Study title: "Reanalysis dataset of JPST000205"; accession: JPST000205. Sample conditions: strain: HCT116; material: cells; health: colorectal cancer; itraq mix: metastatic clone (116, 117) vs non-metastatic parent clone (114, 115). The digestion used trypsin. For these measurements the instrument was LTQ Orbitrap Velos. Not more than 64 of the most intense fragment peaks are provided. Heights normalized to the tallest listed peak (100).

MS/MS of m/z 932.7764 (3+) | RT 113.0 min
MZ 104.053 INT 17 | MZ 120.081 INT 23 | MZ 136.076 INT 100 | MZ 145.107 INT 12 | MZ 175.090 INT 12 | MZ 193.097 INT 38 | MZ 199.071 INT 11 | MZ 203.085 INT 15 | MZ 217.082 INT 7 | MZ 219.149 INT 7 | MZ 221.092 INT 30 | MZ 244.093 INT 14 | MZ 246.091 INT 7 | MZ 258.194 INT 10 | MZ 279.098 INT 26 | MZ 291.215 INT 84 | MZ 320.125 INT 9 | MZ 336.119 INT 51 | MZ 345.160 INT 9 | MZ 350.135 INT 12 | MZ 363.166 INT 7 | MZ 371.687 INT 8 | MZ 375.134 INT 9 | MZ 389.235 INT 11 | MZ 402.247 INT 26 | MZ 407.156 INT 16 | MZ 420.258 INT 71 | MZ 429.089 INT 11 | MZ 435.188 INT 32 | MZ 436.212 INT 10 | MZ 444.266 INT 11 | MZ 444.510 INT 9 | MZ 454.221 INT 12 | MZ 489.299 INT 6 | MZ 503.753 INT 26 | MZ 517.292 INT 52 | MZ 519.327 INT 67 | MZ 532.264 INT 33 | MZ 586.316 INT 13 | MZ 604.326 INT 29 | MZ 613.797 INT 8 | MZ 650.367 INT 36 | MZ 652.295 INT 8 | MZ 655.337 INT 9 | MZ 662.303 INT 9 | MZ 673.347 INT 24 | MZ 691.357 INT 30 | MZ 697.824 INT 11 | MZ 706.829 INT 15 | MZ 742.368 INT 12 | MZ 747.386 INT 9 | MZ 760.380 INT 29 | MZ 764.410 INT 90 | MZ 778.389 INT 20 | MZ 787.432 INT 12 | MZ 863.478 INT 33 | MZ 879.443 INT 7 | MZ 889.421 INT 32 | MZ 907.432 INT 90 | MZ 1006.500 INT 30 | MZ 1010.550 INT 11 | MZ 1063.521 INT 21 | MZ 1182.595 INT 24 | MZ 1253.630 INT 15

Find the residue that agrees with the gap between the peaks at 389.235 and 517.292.
The separation is 128.057, consistent with glutamine (Q) at residue mass 128.059.

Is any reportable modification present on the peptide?
Yes: an iTRAQ 4-plex tag on the N-terminus and an iTRAQ 4-plex tag on K23.

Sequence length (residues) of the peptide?
Number of residues: 23.

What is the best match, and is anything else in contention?
[+144.1021]-IMQSSSEVGYDAMAGDFVNMVEK[+144.1021]
Assignment confidence: 99%
Other possibilities: none found

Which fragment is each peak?
ion	m/z
imm. Y	136.076
y5+	764.410
b7+	907.432
y1+	291.215
y2+	420.258
y3+	519.327
b3+	517.292
int(GYD)	336.119
int(GY-CO)	193.097
y4+	650.367
y6+	863.478
b7-H2O+	889.421
int(VGYD)	435.188
b5+	691.357
b8+	1006.500
int(GY)	221.092
b4+	604.326
b6-H2O+	760.380
int(YD)	279.098
y2-H2O+	402.247
b5-H2O+	673.347
y9+	1182.595
imm. F	120.081
b9+	1063.521
b6+	778.389
imm. M	104.053
int(GYDA)	407.156
int(AM)	203.085
y10+	1253.630
int(AGD)	244.093
b4-H2O+	586.316
int(AM-CO)	175.090
int(YDA)	350.135
b2+	389.235
int(SE-H2O)	199.071
y7+	1010.550
b1+	258.194
int(MAGD)	375.134
y5-NH3+	747.386
int(GDF)	320.125
int(VNM)	345.160
a7+	879.443
int(NM)	246.091
int(SE)	217.082
a3+	489.299

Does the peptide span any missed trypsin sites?
No missed sites.

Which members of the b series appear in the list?
b1, b2, b3, b4, b5, b6, b7, b8 and b9.

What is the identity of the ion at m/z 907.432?
The m/z 907.432 peak is b7+, meaning the first 7 residues (IMQSSSE), charge 1+.